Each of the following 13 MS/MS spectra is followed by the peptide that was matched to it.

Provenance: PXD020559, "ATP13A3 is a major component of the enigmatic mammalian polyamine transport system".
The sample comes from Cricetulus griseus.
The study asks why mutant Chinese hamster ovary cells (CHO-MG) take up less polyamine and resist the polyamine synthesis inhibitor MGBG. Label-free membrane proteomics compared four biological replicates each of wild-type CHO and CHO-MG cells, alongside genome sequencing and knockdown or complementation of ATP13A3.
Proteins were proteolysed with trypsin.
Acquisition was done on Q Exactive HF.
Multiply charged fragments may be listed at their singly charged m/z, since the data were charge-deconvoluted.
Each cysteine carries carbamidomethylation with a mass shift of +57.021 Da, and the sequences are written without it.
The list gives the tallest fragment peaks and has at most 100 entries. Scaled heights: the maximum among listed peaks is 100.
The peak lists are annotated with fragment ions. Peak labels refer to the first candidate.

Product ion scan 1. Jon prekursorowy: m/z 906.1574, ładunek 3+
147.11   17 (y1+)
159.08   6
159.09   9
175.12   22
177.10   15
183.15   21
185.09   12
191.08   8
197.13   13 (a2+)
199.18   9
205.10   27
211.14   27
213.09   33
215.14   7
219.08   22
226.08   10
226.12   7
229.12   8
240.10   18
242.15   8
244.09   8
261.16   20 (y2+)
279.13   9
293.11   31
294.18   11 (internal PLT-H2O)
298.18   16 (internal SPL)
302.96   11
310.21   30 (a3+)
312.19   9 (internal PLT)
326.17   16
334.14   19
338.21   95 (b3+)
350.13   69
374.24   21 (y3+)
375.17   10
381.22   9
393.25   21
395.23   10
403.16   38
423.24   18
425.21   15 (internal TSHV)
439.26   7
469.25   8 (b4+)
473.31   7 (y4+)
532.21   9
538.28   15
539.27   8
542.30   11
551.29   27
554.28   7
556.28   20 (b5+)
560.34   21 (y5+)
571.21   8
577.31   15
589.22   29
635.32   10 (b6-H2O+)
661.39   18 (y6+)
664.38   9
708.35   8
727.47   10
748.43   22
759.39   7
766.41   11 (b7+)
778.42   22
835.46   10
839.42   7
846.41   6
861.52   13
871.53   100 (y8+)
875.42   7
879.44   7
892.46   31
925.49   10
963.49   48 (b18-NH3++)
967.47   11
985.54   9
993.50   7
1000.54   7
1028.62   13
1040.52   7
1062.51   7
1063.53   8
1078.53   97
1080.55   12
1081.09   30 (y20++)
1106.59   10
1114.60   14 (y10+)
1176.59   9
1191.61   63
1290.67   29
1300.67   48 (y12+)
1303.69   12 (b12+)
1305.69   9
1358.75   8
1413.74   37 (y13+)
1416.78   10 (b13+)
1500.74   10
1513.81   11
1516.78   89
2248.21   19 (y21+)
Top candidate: (pyro)-QLIMSPLITSHVIGENEPLTSVLNK
Est. probability: 0.99

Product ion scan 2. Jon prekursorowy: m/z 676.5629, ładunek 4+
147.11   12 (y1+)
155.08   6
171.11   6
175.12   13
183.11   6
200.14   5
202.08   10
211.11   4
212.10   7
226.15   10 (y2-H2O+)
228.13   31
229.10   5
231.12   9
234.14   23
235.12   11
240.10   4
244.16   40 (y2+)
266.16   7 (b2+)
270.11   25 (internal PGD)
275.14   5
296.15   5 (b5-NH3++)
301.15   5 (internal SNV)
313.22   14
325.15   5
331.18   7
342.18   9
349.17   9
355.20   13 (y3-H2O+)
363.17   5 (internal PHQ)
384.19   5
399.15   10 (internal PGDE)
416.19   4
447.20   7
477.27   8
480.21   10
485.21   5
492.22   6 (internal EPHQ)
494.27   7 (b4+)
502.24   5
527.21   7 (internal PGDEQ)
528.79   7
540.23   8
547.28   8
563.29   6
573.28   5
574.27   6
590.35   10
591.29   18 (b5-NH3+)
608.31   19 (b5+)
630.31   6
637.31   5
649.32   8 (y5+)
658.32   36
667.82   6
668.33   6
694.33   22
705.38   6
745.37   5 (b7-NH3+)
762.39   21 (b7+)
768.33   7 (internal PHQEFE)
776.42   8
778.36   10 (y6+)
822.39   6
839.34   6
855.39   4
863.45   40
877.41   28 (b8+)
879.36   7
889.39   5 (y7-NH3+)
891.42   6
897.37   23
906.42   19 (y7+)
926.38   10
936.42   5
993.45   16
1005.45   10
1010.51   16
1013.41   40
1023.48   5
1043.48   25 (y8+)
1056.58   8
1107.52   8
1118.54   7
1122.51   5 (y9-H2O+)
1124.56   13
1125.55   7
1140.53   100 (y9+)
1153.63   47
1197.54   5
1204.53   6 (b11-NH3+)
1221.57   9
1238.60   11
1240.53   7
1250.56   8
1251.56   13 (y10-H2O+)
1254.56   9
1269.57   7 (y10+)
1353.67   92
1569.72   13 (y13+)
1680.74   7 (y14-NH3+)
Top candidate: KHEVNPGDEQSNVEPHQEFEEPK
Est. probability: 0.99

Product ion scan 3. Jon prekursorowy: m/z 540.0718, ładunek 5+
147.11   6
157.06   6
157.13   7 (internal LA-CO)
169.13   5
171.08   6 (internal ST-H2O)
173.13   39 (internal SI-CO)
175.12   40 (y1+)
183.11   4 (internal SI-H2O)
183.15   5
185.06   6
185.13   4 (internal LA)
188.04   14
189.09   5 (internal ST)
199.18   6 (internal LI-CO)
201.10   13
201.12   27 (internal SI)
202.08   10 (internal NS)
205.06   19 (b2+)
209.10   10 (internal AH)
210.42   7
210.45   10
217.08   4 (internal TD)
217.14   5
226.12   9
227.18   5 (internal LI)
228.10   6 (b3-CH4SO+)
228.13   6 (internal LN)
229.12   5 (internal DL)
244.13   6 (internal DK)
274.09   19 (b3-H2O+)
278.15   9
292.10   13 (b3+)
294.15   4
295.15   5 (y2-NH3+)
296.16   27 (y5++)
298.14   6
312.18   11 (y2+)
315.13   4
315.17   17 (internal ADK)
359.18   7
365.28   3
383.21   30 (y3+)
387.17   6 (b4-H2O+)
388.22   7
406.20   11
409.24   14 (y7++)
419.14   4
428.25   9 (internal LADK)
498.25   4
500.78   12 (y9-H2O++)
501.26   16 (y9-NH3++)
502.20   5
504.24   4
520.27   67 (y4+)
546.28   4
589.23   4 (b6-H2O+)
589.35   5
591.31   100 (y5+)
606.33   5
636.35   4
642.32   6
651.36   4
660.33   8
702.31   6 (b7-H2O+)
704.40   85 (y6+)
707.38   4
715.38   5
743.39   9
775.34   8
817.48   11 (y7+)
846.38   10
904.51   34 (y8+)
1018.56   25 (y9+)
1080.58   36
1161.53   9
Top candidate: GM(ox)SISDLADKLSTDDLNSLIAHAHR
Est. probability: 0.90

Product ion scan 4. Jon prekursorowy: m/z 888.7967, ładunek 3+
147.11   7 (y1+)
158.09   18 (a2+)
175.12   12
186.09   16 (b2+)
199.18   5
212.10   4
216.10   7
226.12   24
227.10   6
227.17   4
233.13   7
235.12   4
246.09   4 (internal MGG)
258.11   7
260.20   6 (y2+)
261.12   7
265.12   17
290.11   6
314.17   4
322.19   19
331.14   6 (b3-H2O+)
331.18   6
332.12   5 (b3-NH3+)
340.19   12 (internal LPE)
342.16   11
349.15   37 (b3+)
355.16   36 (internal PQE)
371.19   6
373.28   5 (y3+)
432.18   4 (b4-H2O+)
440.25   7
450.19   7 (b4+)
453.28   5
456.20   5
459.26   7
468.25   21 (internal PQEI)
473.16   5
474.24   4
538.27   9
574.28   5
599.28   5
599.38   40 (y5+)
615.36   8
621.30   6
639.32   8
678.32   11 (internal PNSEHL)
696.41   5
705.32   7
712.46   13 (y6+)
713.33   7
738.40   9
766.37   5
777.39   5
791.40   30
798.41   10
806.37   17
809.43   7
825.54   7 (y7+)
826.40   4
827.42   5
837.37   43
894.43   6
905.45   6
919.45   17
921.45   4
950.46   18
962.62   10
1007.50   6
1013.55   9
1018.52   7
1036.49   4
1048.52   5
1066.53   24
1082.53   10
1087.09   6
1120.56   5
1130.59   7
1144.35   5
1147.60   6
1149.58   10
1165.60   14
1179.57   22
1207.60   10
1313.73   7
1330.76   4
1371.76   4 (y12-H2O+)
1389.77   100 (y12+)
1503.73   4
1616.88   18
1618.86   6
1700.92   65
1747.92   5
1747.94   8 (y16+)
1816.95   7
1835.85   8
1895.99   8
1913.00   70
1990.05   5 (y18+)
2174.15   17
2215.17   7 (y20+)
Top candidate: NAYTPQEIMGGIPNSEHLLPELLK
Est. probability: 0.99

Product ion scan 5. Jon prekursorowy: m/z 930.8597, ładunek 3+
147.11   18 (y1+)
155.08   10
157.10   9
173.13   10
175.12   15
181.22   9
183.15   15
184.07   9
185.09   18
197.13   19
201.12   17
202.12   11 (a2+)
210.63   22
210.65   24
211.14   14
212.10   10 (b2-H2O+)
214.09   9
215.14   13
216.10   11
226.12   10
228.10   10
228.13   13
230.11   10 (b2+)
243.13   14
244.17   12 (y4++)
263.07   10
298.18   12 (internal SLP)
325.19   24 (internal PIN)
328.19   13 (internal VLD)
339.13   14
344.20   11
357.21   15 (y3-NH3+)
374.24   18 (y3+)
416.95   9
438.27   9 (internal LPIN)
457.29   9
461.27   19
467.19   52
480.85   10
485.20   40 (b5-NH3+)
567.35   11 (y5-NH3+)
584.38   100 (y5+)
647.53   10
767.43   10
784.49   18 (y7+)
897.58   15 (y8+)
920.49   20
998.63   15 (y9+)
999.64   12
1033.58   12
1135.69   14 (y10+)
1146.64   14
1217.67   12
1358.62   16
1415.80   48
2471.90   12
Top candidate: QTGNTLTVLDVLEGLTHTISLPINLK
Est. probability: 0.90

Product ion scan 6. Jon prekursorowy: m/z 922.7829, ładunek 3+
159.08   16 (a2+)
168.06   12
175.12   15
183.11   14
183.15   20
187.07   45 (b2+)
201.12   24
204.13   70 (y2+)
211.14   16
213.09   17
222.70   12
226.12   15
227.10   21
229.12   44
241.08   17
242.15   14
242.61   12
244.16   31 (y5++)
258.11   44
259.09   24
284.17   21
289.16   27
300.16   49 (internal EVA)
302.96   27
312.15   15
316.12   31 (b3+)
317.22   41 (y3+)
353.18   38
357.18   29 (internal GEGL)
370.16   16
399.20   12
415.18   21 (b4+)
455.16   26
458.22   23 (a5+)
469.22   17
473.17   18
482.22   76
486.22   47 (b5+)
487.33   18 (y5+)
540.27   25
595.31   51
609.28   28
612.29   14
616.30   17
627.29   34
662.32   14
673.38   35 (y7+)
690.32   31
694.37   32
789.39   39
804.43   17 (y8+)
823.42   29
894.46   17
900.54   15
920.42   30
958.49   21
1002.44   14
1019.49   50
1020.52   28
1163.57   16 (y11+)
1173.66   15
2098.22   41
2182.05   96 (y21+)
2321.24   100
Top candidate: GEEVAVPPGFSGFVMVTEEMGEGLIGK
Est. probability: 0.90

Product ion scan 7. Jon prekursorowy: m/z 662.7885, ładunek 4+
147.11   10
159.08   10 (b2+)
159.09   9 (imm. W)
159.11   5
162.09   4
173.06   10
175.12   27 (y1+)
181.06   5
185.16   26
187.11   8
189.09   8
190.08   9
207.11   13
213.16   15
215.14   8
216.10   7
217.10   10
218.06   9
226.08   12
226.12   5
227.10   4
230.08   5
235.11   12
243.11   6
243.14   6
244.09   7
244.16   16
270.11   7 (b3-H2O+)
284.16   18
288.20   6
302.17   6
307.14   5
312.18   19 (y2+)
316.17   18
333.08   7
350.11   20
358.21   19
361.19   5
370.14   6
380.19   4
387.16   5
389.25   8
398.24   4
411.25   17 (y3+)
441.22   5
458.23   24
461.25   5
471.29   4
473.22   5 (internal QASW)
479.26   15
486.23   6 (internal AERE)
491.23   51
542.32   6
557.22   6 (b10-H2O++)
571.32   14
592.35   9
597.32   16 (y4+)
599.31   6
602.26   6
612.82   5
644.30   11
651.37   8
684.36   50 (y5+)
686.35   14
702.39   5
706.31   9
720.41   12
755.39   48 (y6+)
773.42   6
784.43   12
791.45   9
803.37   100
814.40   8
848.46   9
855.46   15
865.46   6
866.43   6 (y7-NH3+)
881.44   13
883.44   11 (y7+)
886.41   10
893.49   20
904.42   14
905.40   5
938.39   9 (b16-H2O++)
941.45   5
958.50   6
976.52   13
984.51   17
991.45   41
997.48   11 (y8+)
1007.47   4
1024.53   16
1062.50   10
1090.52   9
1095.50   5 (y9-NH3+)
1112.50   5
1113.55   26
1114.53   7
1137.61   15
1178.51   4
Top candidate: GTENEDAEREYQNDNQASWVHR
Est. probability: 0.90

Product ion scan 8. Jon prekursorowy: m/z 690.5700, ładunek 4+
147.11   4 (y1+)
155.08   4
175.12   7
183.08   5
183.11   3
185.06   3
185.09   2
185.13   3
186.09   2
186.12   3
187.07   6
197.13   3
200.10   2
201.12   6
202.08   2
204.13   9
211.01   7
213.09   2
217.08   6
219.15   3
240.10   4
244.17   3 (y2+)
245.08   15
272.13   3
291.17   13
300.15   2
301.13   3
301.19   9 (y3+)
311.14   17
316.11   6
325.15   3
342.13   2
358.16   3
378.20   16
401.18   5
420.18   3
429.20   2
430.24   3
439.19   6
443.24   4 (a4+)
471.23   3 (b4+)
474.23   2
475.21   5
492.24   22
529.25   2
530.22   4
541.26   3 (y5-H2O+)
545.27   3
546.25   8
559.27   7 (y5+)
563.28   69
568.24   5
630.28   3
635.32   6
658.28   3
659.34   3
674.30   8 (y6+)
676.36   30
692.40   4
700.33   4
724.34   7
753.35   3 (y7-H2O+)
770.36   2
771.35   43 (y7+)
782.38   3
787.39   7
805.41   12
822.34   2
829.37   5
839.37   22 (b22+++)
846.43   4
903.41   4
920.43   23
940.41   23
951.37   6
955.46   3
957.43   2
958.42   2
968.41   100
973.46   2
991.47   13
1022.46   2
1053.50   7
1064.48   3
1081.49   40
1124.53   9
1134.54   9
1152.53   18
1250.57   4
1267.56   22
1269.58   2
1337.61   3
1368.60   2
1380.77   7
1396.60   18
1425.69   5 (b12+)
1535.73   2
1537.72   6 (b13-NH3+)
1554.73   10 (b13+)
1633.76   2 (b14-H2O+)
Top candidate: GLYHSVEWRPAEEPSSYPDEEGPK
Est. probability: 0.90

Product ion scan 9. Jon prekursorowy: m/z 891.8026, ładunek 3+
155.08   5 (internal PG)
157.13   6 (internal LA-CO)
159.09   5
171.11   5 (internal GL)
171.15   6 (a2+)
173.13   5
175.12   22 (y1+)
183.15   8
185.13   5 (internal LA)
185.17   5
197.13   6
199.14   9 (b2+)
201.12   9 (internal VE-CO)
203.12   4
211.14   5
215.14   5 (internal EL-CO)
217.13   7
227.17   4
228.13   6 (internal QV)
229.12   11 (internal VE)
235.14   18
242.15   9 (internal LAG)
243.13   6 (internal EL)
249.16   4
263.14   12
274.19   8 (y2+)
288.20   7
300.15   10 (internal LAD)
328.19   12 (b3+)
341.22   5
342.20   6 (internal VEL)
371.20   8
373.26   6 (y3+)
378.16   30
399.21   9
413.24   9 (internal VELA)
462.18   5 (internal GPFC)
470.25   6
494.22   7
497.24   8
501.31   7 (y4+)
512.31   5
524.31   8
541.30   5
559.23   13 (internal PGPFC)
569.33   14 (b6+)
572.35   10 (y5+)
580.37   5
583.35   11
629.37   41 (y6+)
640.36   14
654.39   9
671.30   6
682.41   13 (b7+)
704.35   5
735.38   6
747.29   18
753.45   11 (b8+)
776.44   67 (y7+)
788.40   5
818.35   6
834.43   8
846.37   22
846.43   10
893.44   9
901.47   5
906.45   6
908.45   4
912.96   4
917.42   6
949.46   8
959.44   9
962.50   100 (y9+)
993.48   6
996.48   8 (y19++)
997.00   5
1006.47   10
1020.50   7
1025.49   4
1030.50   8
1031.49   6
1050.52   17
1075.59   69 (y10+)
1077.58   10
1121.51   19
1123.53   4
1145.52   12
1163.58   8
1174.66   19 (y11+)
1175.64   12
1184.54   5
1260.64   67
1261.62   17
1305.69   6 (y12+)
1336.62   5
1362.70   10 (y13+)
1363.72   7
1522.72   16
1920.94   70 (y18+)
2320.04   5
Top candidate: VVELAGLAPGPFCGMVLADFGAQVVR
Est. probability: 0.99

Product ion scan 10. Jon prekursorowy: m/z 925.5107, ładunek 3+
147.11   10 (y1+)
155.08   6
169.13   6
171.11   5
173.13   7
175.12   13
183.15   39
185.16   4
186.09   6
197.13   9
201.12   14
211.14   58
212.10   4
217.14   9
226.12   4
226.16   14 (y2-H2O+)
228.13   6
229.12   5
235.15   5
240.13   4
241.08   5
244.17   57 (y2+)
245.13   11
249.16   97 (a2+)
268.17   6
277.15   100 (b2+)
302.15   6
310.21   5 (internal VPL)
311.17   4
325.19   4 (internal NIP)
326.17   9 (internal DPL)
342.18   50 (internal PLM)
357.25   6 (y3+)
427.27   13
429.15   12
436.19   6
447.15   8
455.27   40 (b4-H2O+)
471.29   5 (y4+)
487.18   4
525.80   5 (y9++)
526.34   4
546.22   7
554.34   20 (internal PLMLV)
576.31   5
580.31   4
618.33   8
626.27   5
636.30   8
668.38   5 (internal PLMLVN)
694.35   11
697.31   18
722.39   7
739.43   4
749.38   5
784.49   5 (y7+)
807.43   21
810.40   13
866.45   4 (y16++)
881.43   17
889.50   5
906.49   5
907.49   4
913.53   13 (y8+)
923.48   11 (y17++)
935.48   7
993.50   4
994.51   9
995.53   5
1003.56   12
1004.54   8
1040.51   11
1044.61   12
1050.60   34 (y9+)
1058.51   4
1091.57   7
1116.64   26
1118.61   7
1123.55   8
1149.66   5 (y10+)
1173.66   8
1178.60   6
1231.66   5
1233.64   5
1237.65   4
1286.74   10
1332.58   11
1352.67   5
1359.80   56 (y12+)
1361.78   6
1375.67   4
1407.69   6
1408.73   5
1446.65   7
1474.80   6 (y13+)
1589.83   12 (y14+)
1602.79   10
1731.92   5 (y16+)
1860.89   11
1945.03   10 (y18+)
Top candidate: IYVPLMLVNAADDPLVHESLLNIPK
Est. probability: 0.99

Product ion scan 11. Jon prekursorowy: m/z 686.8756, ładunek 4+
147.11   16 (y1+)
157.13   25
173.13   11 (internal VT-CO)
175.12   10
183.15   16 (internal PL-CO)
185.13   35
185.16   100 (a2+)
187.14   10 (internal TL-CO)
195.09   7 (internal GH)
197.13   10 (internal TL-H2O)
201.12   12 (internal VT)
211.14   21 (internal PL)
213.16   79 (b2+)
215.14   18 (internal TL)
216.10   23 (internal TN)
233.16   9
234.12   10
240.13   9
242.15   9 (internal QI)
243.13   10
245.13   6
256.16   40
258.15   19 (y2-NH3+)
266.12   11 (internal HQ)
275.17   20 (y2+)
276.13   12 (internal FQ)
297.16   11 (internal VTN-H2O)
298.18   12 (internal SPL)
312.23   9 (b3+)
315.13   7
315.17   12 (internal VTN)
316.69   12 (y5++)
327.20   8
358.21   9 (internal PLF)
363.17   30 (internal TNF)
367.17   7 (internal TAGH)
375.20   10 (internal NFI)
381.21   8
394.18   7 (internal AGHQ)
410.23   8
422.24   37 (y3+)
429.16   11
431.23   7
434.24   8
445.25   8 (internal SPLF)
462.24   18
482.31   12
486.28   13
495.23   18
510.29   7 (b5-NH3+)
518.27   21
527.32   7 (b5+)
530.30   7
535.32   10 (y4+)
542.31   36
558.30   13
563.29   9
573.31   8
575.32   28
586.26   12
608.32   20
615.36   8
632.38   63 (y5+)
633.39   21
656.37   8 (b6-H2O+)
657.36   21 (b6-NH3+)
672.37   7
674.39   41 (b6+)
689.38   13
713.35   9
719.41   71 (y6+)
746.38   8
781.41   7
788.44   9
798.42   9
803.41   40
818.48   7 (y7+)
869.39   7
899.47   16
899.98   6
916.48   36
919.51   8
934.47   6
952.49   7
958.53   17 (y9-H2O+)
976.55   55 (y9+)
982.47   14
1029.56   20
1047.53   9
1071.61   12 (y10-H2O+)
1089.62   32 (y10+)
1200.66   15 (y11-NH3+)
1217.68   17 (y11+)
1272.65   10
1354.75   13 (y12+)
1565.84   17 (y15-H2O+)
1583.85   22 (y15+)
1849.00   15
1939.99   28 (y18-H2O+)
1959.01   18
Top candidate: VLVTNFICTLTAGHQIGTVSPLFQK
Est. probability: 0.99

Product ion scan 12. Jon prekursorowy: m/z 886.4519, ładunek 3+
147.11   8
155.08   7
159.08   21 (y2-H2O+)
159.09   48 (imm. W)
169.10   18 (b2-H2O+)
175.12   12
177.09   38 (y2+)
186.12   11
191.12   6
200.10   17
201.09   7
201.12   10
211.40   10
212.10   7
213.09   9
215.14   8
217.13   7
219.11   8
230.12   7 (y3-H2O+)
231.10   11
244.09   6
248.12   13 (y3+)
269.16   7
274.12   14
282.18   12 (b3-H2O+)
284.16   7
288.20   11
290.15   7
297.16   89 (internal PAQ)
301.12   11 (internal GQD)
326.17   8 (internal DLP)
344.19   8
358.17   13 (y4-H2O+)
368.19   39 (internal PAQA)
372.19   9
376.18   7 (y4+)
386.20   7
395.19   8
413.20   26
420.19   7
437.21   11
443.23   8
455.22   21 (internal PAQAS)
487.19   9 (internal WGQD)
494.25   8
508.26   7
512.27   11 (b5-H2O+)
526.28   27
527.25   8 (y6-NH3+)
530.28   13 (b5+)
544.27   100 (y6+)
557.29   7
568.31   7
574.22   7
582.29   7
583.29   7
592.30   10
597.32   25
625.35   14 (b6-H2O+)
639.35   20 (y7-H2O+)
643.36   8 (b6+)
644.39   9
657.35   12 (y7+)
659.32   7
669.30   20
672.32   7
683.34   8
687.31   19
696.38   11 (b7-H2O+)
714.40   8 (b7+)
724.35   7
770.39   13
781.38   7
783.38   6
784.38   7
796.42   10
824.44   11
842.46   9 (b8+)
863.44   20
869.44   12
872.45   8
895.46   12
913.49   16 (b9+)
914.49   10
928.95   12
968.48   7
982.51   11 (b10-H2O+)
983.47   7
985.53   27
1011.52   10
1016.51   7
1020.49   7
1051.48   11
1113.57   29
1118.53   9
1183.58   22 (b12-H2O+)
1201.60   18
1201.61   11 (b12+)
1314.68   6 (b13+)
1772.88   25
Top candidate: VSITELAQASNSLISWGQDLPAQASA
Est. probability: 0.90

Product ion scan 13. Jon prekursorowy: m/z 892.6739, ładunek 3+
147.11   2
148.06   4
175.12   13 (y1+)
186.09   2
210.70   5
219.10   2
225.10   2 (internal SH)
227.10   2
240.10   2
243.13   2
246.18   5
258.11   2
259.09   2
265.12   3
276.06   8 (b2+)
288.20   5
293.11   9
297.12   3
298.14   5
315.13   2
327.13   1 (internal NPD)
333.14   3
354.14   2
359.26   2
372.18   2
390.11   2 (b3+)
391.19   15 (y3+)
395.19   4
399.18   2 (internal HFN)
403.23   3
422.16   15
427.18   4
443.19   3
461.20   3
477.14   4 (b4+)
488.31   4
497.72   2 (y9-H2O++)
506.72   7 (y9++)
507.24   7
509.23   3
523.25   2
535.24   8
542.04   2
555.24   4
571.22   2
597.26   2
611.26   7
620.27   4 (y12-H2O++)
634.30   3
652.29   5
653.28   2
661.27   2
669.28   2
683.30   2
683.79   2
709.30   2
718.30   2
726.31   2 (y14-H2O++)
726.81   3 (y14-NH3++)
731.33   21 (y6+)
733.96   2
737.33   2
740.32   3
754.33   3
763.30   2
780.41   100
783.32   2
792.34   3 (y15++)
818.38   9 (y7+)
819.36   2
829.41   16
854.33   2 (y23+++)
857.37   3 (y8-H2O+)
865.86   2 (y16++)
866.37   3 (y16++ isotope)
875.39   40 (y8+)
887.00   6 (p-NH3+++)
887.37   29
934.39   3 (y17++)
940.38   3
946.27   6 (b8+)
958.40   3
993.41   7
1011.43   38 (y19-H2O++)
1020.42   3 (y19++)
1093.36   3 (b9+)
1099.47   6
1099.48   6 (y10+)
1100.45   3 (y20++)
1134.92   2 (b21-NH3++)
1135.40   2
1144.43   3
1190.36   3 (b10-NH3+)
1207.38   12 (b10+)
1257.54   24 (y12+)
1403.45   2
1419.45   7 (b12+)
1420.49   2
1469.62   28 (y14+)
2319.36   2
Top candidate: DCNSCGDHFNPDGTSHGSPQDTDR
Est. probability: 0.99